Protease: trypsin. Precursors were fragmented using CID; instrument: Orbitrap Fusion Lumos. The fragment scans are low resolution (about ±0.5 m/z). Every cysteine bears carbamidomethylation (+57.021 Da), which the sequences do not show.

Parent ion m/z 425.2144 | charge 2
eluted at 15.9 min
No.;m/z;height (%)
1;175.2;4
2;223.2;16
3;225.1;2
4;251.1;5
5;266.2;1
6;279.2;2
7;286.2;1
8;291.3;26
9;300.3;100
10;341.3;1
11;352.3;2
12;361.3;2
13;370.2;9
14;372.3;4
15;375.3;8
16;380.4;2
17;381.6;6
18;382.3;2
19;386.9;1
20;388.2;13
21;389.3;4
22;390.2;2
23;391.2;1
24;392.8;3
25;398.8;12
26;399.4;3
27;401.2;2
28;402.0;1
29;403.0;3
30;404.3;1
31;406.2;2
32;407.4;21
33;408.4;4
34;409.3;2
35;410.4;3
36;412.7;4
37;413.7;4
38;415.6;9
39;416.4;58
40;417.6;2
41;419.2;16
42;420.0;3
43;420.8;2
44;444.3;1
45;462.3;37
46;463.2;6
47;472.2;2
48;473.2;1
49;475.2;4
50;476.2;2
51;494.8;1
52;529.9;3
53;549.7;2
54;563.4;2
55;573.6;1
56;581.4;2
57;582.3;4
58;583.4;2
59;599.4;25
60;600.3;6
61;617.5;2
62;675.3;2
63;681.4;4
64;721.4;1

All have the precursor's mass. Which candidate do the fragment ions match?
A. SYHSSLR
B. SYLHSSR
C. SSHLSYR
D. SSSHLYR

Best fit: A
How many b and y ions match? 10 for A, 6 for B, 3 for C and 4 for D.

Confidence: high, 95%
Identified fragments: y5 2+ = 300.3, p-H2O 2+ = 416.4, y4 = 462.3, y5-H2O 2+ = 291.3, y5 = 599.4, a2 = 223.2, b3 = 388.2, b3-H2O = 370.2, y3 = 375.3, y4 isotope = 463.2, y5 isotope = 600.3, b2 = 251.1, b4 = 475.2, b3 isotope = 389.3, y1 = 175.2, y5-NH3 = 582.3